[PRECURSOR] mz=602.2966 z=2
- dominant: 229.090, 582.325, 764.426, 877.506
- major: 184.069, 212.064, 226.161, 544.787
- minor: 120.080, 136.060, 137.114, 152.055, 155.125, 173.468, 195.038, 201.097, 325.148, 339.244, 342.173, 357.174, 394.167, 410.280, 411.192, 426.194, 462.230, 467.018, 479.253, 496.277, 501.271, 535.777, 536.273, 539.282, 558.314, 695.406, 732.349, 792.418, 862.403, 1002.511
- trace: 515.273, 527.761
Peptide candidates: {"NNLS(ph)LGDALAK(+8)": 0.99}
Modified residues: phosphorylation on S4 and a heavy SILAC label on K11
Formula: C41[13C]6H83N12[15N]2O20P
Calculated monoisotopic mass: 1202.5788 Da
Precursor error: -0.1 ppm
Protein: Patatin-like phospholipase domain-containing protein 2 (PNPLA2, Q96AD5)
Protein positions: 425-435
Observed mass: 1202.579 Da
Order taken from the database: G6-D7
Fragment ions:
* 155.125 = y(1)
* 226.161 = y(2)
* 339.244 = y(3)
* 410.280 = y(4)
* 582.325 = y(6)
* 695.406 = y(7)
* 862.403 = y(8)
* 229.090 = b(2)
* 342.173 = b(3)
* 137.114 = y(1)-H2O
* 764.426 = y(8)-H3PO4
* 877.506 = y(9)-H3PO4
* 496.277 = y(10)-H3PO4 2+
* 212.064 = b(2)-NH3
* 325.148 = b(3)-NH3
* 411.192 = b(4)-H3PO4
* 201.097 = a(2)
* 357.174 = internal LGDA
* 394.167 = internal LS(ph)L

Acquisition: This sample is of Homo sapiens origin. MS used: Orbitrap Fusion.